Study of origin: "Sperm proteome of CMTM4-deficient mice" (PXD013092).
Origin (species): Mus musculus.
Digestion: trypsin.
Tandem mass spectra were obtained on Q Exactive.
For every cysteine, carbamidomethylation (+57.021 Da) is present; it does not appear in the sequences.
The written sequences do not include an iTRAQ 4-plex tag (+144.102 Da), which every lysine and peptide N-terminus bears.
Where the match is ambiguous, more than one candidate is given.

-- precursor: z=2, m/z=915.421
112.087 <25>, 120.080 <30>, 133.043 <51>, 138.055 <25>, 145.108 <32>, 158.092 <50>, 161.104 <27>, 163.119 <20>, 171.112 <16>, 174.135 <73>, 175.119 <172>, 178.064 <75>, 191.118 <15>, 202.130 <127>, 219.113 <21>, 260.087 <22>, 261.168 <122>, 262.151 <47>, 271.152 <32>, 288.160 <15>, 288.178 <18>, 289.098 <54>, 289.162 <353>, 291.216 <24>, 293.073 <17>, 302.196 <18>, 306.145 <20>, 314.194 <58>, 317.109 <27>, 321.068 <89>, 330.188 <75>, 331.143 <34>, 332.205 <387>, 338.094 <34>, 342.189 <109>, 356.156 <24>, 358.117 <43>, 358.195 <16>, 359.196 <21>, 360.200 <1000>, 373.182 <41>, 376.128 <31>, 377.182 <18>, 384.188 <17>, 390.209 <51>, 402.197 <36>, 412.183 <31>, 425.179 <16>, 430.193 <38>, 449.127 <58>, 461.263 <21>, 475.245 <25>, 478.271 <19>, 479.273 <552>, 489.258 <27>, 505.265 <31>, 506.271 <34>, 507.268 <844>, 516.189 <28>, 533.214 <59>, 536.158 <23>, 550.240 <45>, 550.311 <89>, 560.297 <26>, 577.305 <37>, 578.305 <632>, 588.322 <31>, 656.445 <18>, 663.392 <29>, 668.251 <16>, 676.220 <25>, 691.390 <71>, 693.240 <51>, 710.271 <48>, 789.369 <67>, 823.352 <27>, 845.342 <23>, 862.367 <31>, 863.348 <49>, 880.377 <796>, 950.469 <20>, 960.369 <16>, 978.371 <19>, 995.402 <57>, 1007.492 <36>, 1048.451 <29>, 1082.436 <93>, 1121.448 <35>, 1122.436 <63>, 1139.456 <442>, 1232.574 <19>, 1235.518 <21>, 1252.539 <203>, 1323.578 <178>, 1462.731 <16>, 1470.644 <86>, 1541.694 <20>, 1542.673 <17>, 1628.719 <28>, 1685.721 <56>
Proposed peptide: GSAFAIGSDGLCCQSR (confidence 0.99)
Theoretical neutral mass: 1828.8318 Da
Intensity explained: 88%
Organism: Mus musculus
Precursor neutral mass: 1828.827 Da
Order not fixed by the main ion series: none
Labelled peaks: 360.20 is b3; 507.27 is b4; 880.38 is y7; 578.31 is b5; 479.27 is a4; 1139.46 is y10; 332.21 is a3; 289.16 is b2; 1252.54 is y11; 1323.58 is y12; 175.12 is y1; 202.13 is b1; 261.17 is a2; 342.19 is b3-H2O; 1082.44 is y9; 321.07 is internal CC; 550.31 is a5; 1470.64 is y13; 174.14 is a1; 691.39 is b6; 1122.44 is y10-NH3; 533.21 is y4-NH3; 449.13 is internal CCQ; 995.40 is y8; 289.10 is internal CQ; 693.24 is y5-NH3; 390.21 is y3; 133.04 is imm(C(cam)); 158.09 is y1-NH3; 863.35 is y7-NH3; 710.27 is y5; 262.15 is y2; 550.24 is y4; 358.12 is internal CQS-H2O; 373.18 is y3-NH3; 1007.49 is b10; 1121.45 is y10-H2O; 331.14 is internal GLC; 271.15 is b2-H2O; 145.11 is intact tag; 376.13 is internal CQS; 862.37 is y7-H2O; 120.08 is imm(F); 663.39 is a6; 1628.72 is y15; 317.11 is internal GSDG; 823.35 is y6; 489.26 is b4-H2O; 560.30 is b5-H2O; 112.09 is imm(R-NH3); 536.16 is internal CCQS; 260.09 is internal GSD; 219.11 is internal AF; 1235.52 is y11-NH3; 306.15 is internal SAF; 950.47 is b9; 1541.69 is y14; 978.37 is y8-NH3; 377.18 is internal SAFA; 293.07 is internal CC-CO; 171.11 is internal IG; 191.12 is internal AF-CO